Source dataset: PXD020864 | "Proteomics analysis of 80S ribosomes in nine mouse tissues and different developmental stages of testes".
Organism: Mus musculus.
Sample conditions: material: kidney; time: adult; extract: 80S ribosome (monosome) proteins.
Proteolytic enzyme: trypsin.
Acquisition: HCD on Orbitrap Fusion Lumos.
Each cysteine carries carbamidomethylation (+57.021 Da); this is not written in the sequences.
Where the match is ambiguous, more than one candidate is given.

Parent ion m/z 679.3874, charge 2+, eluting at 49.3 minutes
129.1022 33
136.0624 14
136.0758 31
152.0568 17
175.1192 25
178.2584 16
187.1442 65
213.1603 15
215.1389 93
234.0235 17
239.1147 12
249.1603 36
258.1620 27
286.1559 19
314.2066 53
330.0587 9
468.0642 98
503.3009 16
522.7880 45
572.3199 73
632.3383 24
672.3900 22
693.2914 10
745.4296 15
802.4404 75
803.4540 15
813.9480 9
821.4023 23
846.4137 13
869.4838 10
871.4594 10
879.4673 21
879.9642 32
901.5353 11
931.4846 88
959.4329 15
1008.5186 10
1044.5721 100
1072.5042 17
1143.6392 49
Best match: TLVLEGLEKAER
Chance of being right: 99%
PTMs: none; Matched intensity: 59%; Bonds covered: 8 of 11; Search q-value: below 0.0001
Assignments: y1+ 175.1192, y4+ 503.3009, y5+ 632.3383, y6+ 745.4296, y7+ 802.4404, y8+ 931.4846, y9+ 1044.5721, y9++ 522.7880, y10+ 1143.6392, y10++ 572.3199, b2+ 215.1389, b3+ 314.2066, y2-H2O+ 286.1559, a2+ 187.1442, internal-LV 213.1603